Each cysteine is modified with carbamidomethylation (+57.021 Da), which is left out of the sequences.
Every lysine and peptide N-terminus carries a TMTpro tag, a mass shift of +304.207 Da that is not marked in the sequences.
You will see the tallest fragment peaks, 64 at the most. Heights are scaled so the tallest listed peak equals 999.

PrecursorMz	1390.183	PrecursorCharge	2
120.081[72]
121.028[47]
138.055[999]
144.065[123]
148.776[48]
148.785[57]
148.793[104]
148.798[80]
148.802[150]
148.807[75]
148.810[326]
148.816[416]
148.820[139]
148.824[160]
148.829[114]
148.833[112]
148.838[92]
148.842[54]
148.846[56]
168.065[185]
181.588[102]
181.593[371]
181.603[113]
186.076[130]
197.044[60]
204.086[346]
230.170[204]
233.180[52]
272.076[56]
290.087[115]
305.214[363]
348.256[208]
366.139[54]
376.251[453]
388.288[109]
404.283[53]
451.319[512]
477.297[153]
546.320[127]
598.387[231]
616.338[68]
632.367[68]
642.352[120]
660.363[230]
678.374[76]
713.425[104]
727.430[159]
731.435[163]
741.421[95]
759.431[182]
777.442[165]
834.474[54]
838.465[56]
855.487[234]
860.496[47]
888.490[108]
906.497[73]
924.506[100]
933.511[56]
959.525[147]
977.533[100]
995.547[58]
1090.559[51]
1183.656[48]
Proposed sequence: ATSNVFAMFDQS[+79.9663]QIQEFK - likely; ATS[+79.9663]NVFAMFDQSQIQEFK - long shot
Precursor neutral mass: 2778.351 Da
Marked peaks under the best match:
120.08: immonium F
305.21: intact tag
348.26: a1
376.25: b1
451.32: y1
477.30: b2
546.32: b3-H2O
598.39: y2
660.36: b4-H2O
678.37: b4
727.43: y3
759.43: b5-H2O
777.44: b5
838.47: y4-NH3
855.49: y4
906.50: b6-H2O
924.51: b6
977.53: b7-H2O
995.55: b7

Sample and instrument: The sample material stems from Mus musculus. Sample details: strain: Collaborative Cross strains (mixed in multiplex); material: heart; treatment: fasted 6 hours; extract: Fe-NTA phosphopeptide enrichment; multiplexed samples: male and female mice of 58 Collaborative Cross strains plus pooled reference. Digestion was done with trypsin. Fragmentation used: HCD.